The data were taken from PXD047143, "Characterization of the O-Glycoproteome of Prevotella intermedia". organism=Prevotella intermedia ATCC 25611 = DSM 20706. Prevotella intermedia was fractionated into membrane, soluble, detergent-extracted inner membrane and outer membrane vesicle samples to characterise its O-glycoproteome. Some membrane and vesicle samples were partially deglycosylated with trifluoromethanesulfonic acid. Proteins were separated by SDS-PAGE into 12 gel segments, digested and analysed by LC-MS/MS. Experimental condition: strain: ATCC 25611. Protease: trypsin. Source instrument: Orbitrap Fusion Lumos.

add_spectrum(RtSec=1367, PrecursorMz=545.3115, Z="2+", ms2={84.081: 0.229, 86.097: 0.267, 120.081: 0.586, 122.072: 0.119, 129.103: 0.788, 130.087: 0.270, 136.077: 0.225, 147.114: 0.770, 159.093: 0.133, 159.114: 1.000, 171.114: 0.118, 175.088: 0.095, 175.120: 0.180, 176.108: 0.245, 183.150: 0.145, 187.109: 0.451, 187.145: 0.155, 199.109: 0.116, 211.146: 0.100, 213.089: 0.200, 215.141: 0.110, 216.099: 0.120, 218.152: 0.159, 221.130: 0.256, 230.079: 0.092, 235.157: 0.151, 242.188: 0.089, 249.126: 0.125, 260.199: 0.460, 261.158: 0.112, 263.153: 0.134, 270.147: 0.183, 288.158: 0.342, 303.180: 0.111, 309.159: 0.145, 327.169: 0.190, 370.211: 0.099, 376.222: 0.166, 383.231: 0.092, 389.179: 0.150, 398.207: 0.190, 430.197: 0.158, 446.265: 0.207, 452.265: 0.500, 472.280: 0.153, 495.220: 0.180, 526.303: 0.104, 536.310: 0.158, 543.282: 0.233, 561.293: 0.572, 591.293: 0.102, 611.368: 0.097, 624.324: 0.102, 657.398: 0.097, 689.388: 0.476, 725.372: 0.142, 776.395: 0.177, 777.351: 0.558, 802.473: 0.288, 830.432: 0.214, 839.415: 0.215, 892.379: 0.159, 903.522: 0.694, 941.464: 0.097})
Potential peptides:
1. SVTLKDGEIK, 99%
Elemental formula: C47H84N12O17
Backbone bonds with an ion: 7 of 9
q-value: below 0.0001
Measured neutral mass: 1088.608 Da
Residues whose order the peaks leave open: S1-V2, G7-E8
Fragment matches: y1+ at 147.114, y2+ at 260.199, y4+ at 446.265, y5+ at 561.293, y6+ at 689.388, y7+ at 802.473, y8+ at 903.522, y8++ at 452.265, b2+ at 187.109, b3+ at 288.158, b8+ at 830.432, y1-H2O+ at 129.103, y1-NH3+ at 130.087, y2-H2O+ at 242.188, y5-H2O+ at 543.282, b3-H2O+ at 270.147, b4-H2O+ at 383.231, a2+ at 159.114, precursor-H2O++ at 536.310, int(TL-CO) at 187.145, int(TL) at 215.141, int(KDGE) at 430.197, imm K-NH3 at 84.081, imm L/I at 86.097